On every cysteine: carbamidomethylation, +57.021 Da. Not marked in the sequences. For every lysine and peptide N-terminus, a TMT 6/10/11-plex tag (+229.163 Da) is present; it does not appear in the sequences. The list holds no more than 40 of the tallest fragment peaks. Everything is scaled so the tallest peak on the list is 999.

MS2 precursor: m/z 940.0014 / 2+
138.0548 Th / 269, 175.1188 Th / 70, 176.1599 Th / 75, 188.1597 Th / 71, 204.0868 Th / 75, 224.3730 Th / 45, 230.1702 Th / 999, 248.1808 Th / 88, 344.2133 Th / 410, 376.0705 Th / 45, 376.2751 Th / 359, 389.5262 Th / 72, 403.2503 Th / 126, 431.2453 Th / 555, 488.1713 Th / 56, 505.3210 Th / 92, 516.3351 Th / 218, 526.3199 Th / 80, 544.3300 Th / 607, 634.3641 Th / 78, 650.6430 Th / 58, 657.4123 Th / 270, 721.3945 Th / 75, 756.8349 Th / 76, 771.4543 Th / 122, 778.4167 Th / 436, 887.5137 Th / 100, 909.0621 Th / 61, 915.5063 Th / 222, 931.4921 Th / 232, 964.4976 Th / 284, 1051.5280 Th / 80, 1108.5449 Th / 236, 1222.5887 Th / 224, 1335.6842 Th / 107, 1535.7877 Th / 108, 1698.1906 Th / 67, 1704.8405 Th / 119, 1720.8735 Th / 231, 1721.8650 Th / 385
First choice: NSLLNGSWGSEEK
Match probability: 99%
Elemental formula: C76[13C]8H133N19[15N]2O27; Precursor mass error: -0.3 ppm; Source protein: Galectin-4 (LGALS4, P56470); Residues: 249-261; Species: Homo sapiens; Observed mass: 1877.988 Da; Residues whose order the peaks leave open: none
Annotated peaks: cleaved tag at 230.1702 | b1 at 344.2133 | y1 at 376.2751 | a2 at 403.2503 | b2 at 431.2453 | y2 at 505.3210 | a3 at 516.3351 | b3-H2O at 526.3199 | b3 at 544.3300 | y3 at 634.3641 | b4 at 657.4123 | y4 at 721.3945 | b5 at 771.4543 | y5 at 778.4167 | a7 at 887.5137 | b7 at 915.5063 | prec-NH3(2+) at 931.4921 | y6 at 964.4976 | y7 at 1051.5280 | y8 at 1108.5449 | y9 at 1222.5887 | y10 at 1335.6842 | y12 at 1535.7877

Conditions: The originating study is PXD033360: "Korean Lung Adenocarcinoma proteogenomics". Derived from Homo sapiens. Conditions of this sample: material: lung tissue; clinical group: never-smoker lung adenocarcinoma without EGFR or ALK alteration; extract: tryptic peptides, high-pH reversed-phase fraction, global proteome; fraction: 3. enzyme=trypsin. Setup: Q Exactive, HCD.